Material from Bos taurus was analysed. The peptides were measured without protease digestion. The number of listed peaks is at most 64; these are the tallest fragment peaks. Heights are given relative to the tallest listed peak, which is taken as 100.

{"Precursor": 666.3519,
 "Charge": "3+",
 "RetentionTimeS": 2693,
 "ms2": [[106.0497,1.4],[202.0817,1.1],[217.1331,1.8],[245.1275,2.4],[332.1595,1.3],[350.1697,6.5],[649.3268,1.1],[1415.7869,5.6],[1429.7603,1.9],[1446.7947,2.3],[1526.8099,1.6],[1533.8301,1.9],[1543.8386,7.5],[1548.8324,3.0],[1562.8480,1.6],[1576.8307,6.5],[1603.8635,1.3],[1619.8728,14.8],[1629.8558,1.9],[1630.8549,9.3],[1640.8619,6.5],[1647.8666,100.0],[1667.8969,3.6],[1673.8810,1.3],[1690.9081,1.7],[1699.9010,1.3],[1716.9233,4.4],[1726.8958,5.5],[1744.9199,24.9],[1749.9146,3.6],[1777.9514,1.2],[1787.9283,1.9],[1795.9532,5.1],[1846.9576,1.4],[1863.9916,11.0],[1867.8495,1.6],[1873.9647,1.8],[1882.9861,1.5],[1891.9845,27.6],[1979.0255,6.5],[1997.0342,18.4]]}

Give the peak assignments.
106.0497 y1+, 350.1697 y3+, 1667.8969 y14+, 1795.9532 y15+, 1882.9861 y16+, 202.0817 b2+, 1429.7603 b12+, 1576.8307 b13+, 1647.8666 b14+, 1744.9199 b15+, 1891.9845 b16+, 332.1595 y3-H2O+, 649.3268 y6-H2O+, 1777.9514 y15-H2O+, 1629.8558 b14-H2O+, 1726.8958 b15-H2O+, 1873.9647 b16-H2O+, 1548.8324 a13+, 1619.8728 a14+, 1716.9233 a15+, 1863.9916 a16+, 1997.0342 p+, 217.1331 internal-PF-CO, 245.1275 internal-PF

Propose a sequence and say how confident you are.
NSQGFRVQKREVFAPFS
Confidence: confident

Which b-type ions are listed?
b2, b12, b13, b14, b15 and b16.

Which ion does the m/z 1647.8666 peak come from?
What appears at m/z 1647.8666 is b14+, namely the first 14 residues (NSQGFRVQKREVFA), charge 1+.